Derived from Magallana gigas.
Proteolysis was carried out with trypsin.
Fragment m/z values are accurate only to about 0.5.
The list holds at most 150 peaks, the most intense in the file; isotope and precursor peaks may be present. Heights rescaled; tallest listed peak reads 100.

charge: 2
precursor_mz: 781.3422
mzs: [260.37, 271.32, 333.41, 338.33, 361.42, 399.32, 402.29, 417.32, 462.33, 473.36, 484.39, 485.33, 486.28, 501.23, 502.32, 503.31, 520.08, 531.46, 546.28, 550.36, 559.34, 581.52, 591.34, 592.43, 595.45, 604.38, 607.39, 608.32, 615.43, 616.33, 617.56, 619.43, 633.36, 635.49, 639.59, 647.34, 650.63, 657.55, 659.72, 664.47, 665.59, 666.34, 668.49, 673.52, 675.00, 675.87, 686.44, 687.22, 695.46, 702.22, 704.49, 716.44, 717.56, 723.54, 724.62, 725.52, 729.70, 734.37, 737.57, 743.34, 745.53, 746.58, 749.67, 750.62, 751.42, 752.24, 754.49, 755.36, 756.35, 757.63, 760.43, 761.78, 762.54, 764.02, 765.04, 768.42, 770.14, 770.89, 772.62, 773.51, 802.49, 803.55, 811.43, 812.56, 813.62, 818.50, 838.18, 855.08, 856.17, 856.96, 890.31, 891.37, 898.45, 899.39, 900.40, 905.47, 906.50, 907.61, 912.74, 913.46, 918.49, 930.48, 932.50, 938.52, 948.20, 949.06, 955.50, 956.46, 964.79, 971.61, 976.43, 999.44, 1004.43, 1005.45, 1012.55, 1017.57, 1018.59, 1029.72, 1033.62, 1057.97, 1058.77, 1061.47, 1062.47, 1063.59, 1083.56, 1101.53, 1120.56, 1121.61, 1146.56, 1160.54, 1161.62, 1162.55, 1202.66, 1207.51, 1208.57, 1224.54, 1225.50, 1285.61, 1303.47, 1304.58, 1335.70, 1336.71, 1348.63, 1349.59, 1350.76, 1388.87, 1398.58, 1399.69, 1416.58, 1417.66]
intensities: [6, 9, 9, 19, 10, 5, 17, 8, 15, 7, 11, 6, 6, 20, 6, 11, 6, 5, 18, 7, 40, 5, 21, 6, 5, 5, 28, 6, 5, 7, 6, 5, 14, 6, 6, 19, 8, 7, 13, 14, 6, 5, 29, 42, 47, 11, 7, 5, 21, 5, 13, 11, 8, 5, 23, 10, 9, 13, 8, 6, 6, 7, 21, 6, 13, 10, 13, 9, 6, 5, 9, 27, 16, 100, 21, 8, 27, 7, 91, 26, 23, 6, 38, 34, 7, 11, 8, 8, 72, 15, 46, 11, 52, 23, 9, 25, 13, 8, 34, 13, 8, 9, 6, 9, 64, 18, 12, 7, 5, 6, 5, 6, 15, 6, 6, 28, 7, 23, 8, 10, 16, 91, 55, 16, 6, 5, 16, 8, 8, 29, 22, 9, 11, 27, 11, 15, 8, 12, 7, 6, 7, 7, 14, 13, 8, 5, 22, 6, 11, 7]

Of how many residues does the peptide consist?
14 residues long.

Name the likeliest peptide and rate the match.
NVGMVYSGM[+15.9949]GPDYR
Posterior probability: 0.99

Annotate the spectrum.
precursor-H2O 2+ at 772.62, y9 at 1061.47, y9 13C at 1062.47, y8 at 898.45, y12 2+ at 675.00, y7 at 811.43, y10 at 1160.54, y5 at 607.39, b12-NH3 at 1207.51, y8 13C at 899.39, y13 2+ at 724.62, y10 13C at 1161.62, b5 at 501.23, b6-NH3 at 647.34, y2 at 338.33, b4 at 402.29, b12 at 1224.54, b6 at 664.47, y12 at 1348.63, y12 13C at 1349.59, b7 at 751.42, b7-NH3 at 734.37, y6 at 754.49, b9 at 955.50, b12-NH3 13C at 1208.57, b3 at 271.32, b12 13C at 1225.50, y4 at 550.36, a5 at 473.36, b9 13C at 956.46, y5 13C at 608.32, b10 at 1012.55, b6 13C at 665.59, b5 13C at 502.32